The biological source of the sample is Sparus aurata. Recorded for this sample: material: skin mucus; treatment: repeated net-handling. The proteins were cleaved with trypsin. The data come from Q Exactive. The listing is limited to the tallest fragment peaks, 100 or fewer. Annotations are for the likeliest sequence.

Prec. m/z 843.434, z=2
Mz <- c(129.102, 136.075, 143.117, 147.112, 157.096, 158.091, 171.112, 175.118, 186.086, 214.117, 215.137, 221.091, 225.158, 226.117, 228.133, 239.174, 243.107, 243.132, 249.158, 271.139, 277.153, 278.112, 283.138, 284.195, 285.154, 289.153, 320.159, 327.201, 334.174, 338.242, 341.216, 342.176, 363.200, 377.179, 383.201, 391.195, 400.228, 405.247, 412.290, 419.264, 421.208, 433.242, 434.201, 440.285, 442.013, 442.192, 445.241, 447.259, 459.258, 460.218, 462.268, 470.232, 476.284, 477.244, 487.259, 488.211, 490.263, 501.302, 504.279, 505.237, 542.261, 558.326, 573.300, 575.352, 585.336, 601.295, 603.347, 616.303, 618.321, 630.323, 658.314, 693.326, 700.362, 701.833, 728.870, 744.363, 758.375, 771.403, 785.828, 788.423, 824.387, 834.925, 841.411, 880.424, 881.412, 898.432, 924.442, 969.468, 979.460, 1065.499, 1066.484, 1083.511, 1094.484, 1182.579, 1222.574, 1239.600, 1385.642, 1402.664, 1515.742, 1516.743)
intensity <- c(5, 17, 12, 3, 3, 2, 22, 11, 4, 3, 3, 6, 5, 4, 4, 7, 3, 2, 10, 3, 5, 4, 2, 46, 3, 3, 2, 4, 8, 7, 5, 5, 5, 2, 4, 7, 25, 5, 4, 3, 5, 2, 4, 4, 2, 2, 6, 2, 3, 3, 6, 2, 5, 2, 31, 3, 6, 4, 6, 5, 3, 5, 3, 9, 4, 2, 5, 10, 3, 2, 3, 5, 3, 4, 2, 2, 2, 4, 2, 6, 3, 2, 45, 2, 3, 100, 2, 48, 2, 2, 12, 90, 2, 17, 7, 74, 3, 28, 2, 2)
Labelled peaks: y1 (175.118) | y3 (400.228) | y4 (487.259) | y5 (616.303) | y6 (744.363) | y7 (841.411) | y8 (898.432) | y9 (969.468) | y10 (1083.511) | y10^2+ (542.261) | y11 (1182.579) | y12 (1239.600) | y13 (1402.664) | y13^2+ (701.833) | y14 (1515.742) | y14^2+ (758.375) | b2 (171.112) | b3 (284.195) | b4 (447.259) | b5 (504.279) | b6 (603.347) | b8 (788.423) | y1-NH3 (158.091) | y3-NH3 (383.201) | y4-NH3 (470.232) | y7-NH3 (824.387) | y8-H2O (880.424) | y8-NH3 (881.412) | y10-H2O (1065.499) | y10-NH3 (1066.484) | y12-NH3 (1222.574) | y13-NH3 (1385.642) | y13-NH3^2+ (693.326) | b6-H2O (585.336) | b7-NH3 (700.362) | b8-NH3 (771.403) | a2 (143.117) | a4 (419.264) | a5 (476.284) | a6 (575.352) | int GV-CO (129.102) | int GV (157.096) | int NA (186.086) | int VN (214.117) | int YG (221.091) | int PQ (226.117) | int NAG (243.107) | int LY-CO (249.158) | int GVN (271.139) | int LY (277.153) | int GPQ (283.138) | int VNA (285.154) | int YGV (320.159) | int LYG (334.174) | int GVNA (342.176) | int LYGV (433.242) | int YGVN (434.201) | int PQES (442.192) | Imm-Y (136.075) | y14 13C (1516.743)
Best candidate: GLLYGVNAGPQESPQR
Conf.: 99%
Lower-ranked matches: n/a
Modifications: none
Theoretical neutral mass: 1684.8533 Da
Matched intensity: 84%
Bonds covered: 13 of 15
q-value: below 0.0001
Source protein: Clustered mitochondria protein homolog (si:ch211-166a6.5, A0A671VX12)
Order not shown by the fragments: G1-L2, P14-Q15